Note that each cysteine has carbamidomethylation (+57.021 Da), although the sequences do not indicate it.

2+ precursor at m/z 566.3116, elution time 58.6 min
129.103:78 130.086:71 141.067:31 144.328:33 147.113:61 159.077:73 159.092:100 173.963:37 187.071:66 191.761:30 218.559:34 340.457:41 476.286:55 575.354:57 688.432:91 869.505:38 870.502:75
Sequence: GEAWLVSLTR (very likely)
Mods: none
Molecular formula: C51H82N14O15
Mass error: +0.2 ppm
Intensity explained: 46%
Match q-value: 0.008
Source protein: chitinase (PROFUN_01353, A0A2P6NZW6)
Location: 293-302
Taxon: Planoprotostelium fungivorum
Labelled peaks:
129.103 78 unknown
130.086 71 unknown
141.067 31 unknown
144.328 33 unknown
147.113 61 unknown
159.077 73 a2
159.092 100 imm. W
173.963 37 unknown
187.071 66 b2
191.761 30 unknown
218.559 34 unknown
340.457 41 unknown
476.286 55 y4
575.354 57 y5
688.432 91 y6
869.505 38 unknown
870.502 75 unknown

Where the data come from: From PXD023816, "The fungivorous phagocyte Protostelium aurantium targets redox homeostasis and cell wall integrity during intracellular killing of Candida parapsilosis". The study covers Lodderomyces parapsilosis and Planoprotostelium fungivorum. Experimental condition: material: amoeba trophozoite cytoplasmic granules; medium: 2 mM phosphate buffer with Candida parapsilosis as food; extract: 2% acetic acid extract of membrane pellet, 10 kDa concentrated. Protein cleavage by trypsin. Which instrument? Q Exactive HF.